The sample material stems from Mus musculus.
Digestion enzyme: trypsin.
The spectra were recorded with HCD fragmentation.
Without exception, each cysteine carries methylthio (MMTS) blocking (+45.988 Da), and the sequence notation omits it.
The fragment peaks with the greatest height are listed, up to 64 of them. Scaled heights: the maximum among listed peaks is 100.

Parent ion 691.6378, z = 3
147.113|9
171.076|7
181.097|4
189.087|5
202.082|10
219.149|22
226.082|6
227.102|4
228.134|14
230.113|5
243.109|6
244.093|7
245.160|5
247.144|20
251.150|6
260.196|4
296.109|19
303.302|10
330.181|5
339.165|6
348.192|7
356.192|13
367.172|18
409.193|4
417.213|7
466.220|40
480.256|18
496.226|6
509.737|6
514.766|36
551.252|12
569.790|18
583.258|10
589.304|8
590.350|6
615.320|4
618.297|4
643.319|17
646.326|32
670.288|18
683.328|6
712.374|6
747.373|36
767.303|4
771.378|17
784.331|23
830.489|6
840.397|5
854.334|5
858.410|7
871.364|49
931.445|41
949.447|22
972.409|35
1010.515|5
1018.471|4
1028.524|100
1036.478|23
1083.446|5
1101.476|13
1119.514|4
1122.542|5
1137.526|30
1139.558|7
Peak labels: 147.11 is y1 | 230.11 is b2 | 296.11 is y2 | 367.17 is b3 | 409.19 is y3 | 480.26 is b4 | 496.23 is y4 | 551.25 is b9²⁺ | 583.26 is y5 | 615.32 is a5 | 643.32 is b5 | 670.29 is y6 | 767.30 is y7-NH3 | 771.38 is b6 | 784.33 is y7 | 840.40 is b7-H2O | 854.33 is y8-NH3 | 858.41 is b7 | 871.36 is y8 | 972.41 is y9 | 1083.45 is y10-H2O
Leading candidate: TQHLYQSNETSNSSSICK (almost certain)
Elemental formula: C83H133N25O33S2; Precursor mass error: -1.1 ppm; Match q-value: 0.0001; Taxon: Mus musculus; Order not shown by the fragments: T1-Q2, N8-E9